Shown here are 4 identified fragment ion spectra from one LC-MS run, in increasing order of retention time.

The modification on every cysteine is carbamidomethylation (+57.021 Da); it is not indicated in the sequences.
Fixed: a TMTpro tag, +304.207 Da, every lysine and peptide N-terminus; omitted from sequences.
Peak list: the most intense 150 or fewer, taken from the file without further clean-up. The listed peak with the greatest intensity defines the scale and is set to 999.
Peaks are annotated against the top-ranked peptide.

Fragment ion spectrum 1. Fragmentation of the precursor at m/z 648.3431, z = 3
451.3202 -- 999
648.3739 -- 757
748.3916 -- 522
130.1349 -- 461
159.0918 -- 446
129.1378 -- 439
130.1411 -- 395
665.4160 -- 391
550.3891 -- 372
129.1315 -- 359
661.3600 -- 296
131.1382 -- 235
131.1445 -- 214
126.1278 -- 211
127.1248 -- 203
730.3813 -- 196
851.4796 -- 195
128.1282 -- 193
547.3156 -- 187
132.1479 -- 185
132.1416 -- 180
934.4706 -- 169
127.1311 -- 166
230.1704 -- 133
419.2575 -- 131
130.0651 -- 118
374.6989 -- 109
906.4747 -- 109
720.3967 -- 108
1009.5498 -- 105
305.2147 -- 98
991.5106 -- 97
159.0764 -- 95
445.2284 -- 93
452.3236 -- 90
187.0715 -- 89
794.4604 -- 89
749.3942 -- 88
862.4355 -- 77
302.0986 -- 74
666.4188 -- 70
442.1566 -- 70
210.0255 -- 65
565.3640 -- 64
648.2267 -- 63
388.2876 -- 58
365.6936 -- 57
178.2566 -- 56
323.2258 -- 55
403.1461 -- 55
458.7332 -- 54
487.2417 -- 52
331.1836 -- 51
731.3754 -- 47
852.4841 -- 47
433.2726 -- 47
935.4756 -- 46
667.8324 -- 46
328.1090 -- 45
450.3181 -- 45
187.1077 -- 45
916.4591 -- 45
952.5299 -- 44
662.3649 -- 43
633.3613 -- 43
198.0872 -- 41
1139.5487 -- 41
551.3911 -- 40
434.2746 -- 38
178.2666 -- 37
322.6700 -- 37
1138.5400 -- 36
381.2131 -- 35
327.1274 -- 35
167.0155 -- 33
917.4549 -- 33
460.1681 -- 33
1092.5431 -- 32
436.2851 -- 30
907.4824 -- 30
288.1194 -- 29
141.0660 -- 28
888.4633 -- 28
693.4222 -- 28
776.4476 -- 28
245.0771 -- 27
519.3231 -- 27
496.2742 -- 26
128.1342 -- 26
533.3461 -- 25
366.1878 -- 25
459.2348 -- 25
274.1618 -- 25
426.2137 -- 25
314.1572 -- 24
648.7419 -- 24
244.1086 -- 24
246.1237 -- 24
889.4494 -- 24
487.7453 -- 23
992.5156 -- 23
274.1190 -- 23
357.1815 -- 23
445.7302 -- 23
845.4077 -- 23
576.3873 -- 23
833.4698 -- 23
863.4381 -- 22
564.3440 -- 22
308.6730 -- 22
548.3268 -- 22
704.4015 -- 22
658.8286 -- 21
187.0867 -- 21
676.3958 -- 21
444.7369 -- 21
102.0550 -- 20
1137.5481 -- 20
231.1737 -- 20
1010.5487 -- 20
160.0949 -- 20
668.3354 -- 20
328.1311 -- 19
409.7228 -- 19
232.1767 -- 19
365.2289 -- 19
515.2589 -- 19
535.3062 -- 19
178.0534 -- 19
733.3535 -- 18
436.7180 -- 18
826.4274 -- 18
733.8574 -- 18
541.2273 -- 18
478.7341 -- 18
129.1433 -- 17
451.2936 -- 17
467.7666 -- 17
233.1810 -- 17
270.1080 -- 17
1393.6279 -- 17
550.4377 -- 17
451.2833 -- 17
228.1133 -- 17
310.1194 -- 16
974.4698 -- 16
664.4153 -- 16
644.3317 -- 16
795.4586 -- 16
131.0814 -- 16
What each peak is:
451.3202 y1
550.3891 y2
665.4160 y3
794.4604 y4
851.4796 y5
952.5299 y6
1009.5498 y7
419.2575 b1
547.3156 b2
661.3600 b3
748.3916 b4
934.4706 b5
1092.5431 b7
1393.6279 b10
776.4476 y4-H2O
833.4698 y5-H2O
467.7666 y6-H2O^2+
496.2742 y7-H2O^2+
644.3317 b3-NH3
730.3813 b4-H2O
916.4591 b5-H2O
974.4698 b6-NH3
519.3231 a2
633.3613 a3
720.3967 a4
906.4747 a5
131.0814 GT-CO internal
141.0660 GT-H2O internal
159.0764 GT internal
187.0715 GE internal
244.1086 WG internal
245.0771 ED internal
246.1237 SW-CO internal
270.1080 TGE-H2O internal
274.1190 SW internal
288.1194 TGE internal
302.0986 GED internal
403.1461 TGED internal
102.0550 immonium E
159.0918 immonium W
305.2147 tag ion
126.1278 reporter ion
127.1248 reporter ion
127.1311 reporter ion
128.1282 reporter ion
128.1342 reporter ion
129.1315 reporter ion
129.1378 reporter ion
129.1433 reporter ion
130.1349 reporter ion
130.1411 reporter ion
131.1382 reporter ion
131.1445 reporter ion
132.1416 reporter ion
132.1479 reporter ion
160.0949 immonium W M+1
452.3236 y1 M+1
551.3911 y2 M+1
662.3649 b3 M+1
666.4188 y3 M+1
749.3942 b4 M+1
795.4586 y4 M+1
852.4841 y5 M+1
907.4824 a5 M+1
917.4549 b5-H2O M+1
935.4756 b5 M+1
1010.5487 y7 M+1
Candidate peptides:
- NQNSWGTGEDVK (confidence 0.99)
Theoretical neutral mass: 1942.0041 Da
Matched intensity: 71%

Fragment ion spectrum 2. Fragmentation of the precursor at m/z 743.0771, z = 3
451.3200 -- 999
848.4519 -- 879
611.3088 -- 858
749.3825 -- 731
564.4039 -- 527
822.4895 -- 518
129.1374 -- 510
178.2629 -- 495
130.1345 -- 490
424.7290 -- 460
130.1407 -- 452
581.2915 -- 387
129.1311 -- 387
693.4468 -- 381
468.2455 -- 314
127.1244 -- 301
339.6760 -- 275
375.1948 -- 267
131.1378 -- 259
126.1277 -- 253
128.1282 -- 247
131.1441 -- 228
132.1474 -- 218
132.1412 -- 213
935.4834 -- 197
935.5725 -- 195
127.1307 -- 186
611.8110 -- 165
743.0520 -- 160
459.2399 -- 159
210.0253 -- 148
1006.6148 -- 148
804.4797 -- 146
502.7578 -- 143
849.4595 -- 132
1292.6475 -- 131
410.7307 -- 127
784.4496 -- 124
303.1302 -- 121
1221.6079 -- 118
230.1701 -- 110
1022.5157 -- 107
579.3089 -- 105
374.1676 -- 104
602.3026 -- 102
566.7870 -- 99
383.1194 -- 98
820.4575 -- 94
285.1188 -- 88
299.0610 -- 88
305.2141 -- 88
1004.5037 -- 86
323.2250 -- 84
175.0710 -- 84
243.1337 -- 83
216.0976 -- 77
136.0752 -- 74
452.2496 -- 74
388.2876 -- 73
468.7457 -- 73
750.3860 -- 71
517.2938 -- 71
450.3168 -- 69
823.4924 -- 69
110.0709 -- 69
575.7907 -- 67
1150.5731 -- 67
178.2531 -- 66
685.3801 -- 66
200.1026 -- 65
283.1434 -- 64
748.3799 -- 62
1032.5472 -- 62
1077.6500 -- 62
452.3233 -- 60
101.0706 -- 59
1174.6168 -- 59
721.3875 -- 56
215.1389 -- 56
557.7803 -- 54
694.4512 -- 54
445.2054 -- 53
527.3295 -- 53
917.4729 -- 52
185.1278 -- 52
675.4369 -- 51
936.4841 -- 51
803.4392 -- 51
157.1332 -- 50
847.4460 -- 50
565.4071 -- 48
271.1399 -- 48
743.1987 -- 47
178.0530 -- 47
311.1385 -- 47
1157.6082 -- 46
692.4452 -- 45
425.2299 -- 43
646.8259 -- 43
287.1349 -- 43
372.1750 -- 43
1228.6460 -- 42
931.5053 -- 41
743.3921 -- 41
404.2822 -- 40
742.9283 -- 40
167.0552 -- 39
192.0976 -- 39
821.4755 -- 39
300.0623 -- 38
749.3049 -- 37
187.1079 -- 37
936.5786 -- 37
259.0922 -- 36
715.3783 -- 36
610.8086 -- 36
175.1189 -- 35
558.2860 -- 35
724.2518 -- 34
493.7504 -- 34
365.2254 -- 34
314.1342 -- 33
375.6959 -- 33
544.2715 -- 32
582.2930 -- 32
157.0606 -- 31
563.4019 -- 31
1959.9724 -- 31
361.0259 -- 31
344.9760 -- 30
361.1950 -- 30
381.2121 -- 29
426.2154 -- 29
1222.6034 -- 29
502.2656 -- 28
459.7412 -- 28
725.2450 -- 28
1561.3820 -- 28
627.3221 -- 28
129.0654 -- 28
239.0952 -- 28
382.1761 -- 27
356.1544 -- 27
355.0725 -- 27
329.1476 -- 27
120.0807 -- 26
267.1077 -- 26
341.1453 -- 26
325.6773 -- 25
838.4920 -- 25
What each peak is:
451.3200 y1
564.4039 y2
693.4468 y3
822.4895 y4
935.5725 y5
1006.6148 y6
1077.6500 y7
517.2938 y12^3+
452.2496 b1
581.2915 b2
749.3825 b4
848.4519 b5
935.4834 b6
1022.5157 b7
1150.5731 b8
1221.6079 b9
1292.6475 b10
675.4369 y3-H2O
804.4797 y4-H2O
685.3801 b4-CH4SO
784.4496 b5-CH4SO
917.4729 b6-H2O
1004.5037 b7-H2O
1157.6082 b9-CH4SO
1228.6460 b10-CH4SO
721.3875 a4
820.4575 a5
157.0606 SS-H2O internal
157.1332 AI-CO internal
175.0710 SS internal
185.1278 AI internal
187.1079 VS internal
200.1026 QA internal
215.1389 IE-CO internal
216.0976 SQ internal
243.1337 IE internal
259.0922 EE internal
271.1399 QAA internal
285.1188 SSQ-H2O internal
287.1349 SQA internal
303.1302 SSQ internal
372.1750 IEE internal
374.1676 SSQA internal
101.0706 immonium Q
305.2141 tag ion
126.1277 reporter ion
127.1244 reporter ion
127.1307 reporter ion
128.1282 reporter ion
129.1311 reporter ion
129.1374 reporter ion
130.1345 reporter ion
130.1407 reporter ion
131.1378 reporter ion
131.1441 reporter ion
132.1412 reporter ion
132.1474 reporter ion
452.3233 y1 M+1
565.4071 y2 M+1
582.2930 b2 M+1
694.4512 y3 M+1
750.3860 b4 M+1
823.4924 y4 M+1
849.4595 b5 M+1
936.4841 b6 M+1
936.5786 y5 M+1
1222.6034 b9 M+1
Candidate peptides:
- M(+15.99)EPAVSSQAAIEELK (confidence 0.99)
Theoretical neutral mass: 2226.2063 Da
Matched intensity: 63%

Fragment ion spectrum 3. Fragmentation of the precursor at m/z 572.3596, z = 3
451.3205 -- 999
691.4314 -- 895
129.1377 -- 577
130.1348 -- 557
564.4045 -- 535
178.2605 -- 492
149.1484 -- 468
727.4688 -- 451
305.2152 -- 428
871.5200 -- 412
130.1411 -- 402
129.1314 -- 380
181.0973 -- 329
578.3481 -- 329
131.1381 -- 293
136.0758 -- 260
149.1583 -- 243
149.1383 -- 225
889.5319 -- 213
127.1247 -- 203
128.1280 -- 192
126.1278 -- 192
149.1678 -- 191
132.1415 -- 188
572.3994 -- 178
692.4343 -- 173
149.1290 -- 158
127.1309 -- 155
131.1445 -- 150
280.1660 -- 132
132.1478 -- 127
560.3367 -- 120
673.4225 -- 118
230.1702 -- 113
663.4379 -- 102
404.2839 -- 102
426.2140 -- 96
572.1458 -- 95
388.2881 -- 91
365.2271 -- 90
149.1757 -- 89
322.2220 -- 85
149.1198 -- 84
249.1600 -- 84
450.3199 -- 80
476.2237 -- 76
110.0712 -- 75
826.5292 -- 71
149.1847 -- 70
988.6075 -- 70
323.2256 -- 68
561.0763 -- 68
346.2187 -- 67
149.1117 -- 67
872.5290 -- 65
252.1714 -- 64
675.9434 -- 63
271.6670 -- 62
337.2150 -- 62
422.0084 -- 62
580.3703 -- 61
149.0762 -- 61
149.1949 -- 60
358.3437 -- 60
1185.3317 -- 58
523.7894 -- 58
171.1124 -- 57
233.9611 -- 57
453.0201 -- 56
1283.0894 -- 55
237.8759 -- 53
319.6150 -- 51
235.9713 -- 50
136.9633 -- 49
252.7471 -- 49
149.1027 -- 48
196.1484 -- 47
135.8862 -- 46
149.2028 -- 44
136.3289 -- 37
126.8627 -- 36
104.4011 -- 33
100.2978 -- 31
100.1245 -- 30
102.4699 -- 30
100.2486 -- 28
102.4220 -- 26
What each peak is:
451.3205 y1
564.4045 y2
727.4688 y3
826.5292 y4
404.2839 b1
578.3481 b3
691.4314 b4
889.5319 b6
988.6075 b7
560.3367 b3-H2O
673.4225 b4-H2O
871.5200 b6-H2O
663.4379 a4
136.0758 immonium Y
305.2152 tag ion
126.1278 reporter ion
127.1247 reporter ion
127.1309 reporter ion
128.1280 reporter ion
129.1314 reporter ion
129.1377 reporter ion
130.1348 reporter ion
130.1411 reporter ion
131.1381 reporter ion
131.1445 reporter ion
132.1415 reporter ion
132.1478 reporter ion
692.4343 b4 M+1
872.5290 b6-H2O M+1
Candidate peptides:
- VSSLPTVYLK (confidence 0.99)
Theoretical neutral mass: 1714.0526 Da
Matched intensity: 62%

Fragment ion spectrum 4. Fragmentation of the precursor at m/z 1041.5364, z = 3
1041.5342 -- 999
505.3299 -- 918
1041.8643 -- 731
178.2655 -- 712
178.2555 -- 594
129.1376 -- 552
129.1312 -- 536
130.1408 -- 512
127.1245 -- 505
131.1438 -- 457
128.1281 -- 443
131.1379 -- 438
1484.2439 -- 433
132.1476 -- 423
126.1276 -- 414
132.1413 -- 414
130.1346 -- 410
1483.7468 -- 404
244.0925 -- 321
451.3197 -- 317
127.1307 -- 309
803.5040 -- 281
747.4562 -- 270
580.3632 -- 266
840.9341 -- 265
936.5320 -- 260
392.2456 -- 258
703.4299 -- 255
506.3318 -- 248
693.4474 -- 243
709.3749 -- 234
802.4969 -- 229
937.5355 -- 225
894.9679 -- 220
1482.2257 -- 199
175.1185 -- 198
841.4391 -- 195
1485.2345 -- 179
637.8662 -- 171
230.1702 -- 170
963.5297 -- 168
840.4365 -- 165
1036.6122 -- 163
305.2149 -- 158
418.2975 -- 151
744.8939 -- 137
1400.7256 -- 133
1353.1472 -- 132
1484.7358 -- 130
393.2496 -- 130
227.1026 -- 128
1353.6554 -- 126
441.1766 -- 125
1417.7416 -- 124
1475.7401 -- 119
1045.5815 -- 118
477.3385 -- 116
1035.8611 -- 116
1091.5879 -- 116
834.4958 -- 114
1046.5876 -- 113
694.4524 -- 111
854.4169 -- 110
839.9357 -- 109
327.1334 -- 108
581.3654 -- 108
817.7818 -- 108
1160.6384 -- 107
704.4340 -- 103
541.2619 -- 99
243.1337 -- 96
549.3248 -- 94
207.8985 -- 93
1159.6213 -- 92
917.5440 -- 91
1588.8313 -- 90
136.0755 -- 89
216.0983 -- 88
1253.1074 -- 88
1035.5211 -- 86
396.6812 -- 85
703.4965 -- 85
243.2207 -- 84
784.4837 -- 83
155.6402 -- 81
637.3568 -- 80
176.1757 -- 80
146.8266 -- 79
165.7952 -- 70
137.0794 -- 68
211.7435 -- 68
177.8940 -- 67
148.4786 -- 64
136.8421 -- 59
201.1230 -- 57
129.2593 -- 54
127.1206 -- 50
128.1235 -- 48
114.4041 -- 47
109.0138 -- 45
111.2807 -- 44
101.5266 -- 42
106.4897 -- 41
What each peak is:
175.1185 y1
549.3248 y4
1417.7416 y12
709.3749 y12^2+
744.8939 y13^2+
894.9679 y17^2+
1353.1472 y26^2+
418.2975 b1
505.3299 b2
747.4562 b4
834.4958 b5
963.5297 b6
1091.5879 b8
1400.7256 y12-NH3
477.3385 a2
1035.5211 parent-H2O^3+
1041.5342 parent^3+
305.2149 tag ion
126.1276 reporter ion
127.1206 reporter ion
127.1245 reporter ion
127.1307 reporter ion
128.1235 reporter ion
128.1281 reporter ion
129.1312 reporter ion
129.1376 reporter ion
130.1346 reporter ion
130.1408 reporter ion
131.1379 reporter ion
131.1438 reporter ion
132.1413 reporter ion
132.1476 reporter ion
506.3318 b2 M+1
1035.8611 parent-H2O^3+ M+1
1041.8643 parent^3+ M+1
1353.6554 y26^2+ M+1
Candidate peptides:
- LSLESEGANEGATAAPELSALEEAFRR (confidence 0.90)
Theoretical neutral mass: 3121.5852 Da
Matched intensity: 52%
Likely also present: SIPTVNENLENYYLEVNELEK, 3+, precursor 1040.22. Ions: y1 451.3197, y2 580.3632, y3 693.4474, b4 703.4299, b5 802.4969, y5 936.5320, b7 1045.5815, b8 1159.6213

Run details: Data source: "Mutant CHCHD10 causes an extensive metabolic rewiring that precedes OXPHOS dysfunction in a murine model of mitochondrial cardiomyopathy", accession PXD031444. Organism(s): Mus musculus. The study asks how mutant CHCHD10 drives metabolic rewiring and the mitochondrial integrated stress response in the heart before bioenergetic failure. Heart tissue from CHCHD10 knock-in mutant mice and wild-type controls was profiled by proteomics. Sample details: material: heart. The protease used was trypsin. Setup: Orbitrap Fusion Lumos, HCD.